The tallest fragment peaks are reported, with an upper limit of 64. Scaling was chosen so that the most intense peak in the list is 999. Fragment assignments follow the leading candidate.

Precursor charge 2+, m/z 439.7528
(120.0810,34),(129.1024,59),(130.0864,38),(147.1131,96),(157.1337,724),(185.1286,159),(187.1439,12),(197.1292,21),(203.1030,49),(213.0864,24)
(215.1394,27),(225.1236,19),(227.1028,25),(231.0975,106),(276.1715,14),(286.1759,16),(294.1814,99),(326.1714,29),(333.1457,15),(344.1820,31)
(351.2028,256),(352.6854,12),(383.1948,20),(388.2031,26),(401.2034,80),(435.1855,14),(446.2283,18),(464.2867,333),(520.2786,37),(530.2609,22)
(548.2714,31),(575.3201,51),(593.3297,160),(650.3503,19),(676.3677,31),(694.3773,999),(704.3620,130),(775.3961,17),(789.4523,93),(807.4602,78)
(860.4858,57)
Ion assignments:
147.1131 → y1
294.1814 → y2
351.2028 → y3
464.2867 → y4
593.3297 → y5
694.3773 → y6
807.4602 → y7
185.1286 → b2
286.1759 → b3
129.1024 → y1-H2O
130.0864 → y1-NH3
276.1715 → y2-H2O
575.3201 → y5-H2O
676.3677 → y6-H2O
789.4523 → y7-H2O
157.1337 → a2
187.1439 → internal LT-CO
197.1292 → internal LT-H2O
203.1030 → internal TE-CO
213.0864 → internal TE-H2O
215.1394 → internal LT
231.0975 → internal TE
326.1714 → internal LTE-H2O
344.1820 → internal LTE
401.2034 → internal TELG
120.0810 → imm F
Proposed peptides:
* ALTELGFK (confidence 99%)
Elemental formula: C41H67N9O12; Precursor error: +0.1 ppm; Explained intensity: 89%; Backbone bonds with an ion: 7 of 7; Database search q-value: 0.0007; Precursor neutral mass: 877.491 Da

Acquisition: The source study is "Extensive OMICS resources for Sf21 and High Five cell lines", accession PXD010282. Species listed for the study: Spodoptera frugiperda and Trichoplusia ni. Proteins were cut into peptides with trypsin. Fragment m/z values are singly charged equivalents where a charge could be assigned, and as recorded otherwise.